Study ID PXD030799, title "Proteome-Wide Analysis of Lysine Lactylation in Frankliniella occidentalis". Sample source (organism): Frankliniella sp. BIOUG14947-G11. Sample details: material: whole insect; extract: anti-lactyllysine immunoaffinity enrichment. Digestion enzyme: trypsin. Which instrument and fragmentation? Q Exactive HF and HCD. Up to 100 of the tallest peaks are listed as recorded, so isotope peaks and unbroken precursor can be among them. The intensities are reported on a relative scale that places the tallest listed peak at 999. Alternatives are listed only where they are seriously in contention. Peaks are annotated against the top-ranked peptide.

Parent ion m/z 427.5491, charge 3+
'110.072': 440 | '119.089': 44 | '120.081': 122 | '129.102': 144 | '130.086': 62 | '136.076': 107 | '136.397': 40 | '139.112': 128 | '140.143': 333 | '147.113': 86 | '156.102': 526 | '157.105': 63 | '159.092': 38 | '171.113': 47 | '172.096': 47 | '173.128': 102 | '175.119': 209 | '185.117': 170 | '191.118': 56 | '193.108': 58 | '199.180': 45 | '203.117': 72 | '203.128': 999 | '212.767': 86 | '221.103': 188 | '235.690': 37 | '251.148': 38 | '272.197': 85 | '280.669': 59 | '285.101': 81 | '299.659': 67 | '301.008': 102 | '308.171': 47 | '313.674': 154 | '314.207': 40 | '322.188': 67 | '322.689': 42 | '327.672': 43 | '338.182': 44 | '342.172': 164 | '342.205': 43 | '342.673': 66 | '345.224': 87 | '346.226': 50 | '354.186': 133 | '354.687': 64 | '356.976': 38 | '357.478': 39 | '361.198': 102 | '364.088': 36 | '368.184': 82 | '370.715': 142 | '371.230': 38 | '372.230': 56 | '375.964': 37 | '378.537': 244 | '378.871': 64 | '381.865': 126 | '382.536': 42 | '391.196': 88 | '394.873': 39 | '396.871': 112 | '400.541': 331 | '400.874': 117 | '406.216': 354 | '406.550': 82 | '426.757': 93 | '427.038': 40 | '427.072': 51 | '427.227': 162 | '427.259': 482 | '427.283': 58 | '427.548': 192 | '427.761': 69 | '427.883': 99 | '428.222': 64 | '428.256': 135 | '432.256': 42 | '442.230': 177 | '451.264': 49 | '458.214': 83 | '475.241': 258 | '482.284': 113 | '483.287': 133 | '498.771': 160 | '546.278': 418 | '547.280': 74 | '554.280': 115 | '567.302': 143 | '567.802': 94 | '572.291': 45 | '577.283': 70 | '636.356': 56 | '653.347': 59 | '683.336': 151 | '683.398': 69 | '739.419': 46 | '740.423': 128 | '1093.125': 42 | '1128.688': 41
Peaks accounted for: y1 175.119, y2 361.198, y3 475.241, y4 546.278, y5 683.336, y5++ 342.172, y6++ 442.230, y7++ 498.771, y8++ 567.302, y8+++ 378.537, b2 285.101, b5++ 368.184, y3-NH3 458.214, b2-CH4SO 221.103, precursor-CH4SO+++ 406.216, precursor+++ 427.548, internal HLK[Lactyl] 451.264, H immonium 110.072, W immonium 159.092, y5++ iso1 342.673, y8+++ iso1 378.871, precursor-CH4SO+++ iso1 406.550, precursor+++ iso1 427.883, y4 iso1 547.280, y8++ iso1 567.802
Candidates, best first:
#1 M[Oxidation]HLK[Lactyl]HANWR (high, 90%)
Modifications: oxidation on M1 and lactylation on K4
Chemical formula: C56H85N19O14S
Mass error: +0.8 ppm
Bond coverage: 8 of 8
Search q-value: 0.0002
Protein match: Uncharacterized protein LOC113202931 (LOC113202931, A0A6J1RWG4)
Neutral mass: 1279.625 Da
Order taken from the database: none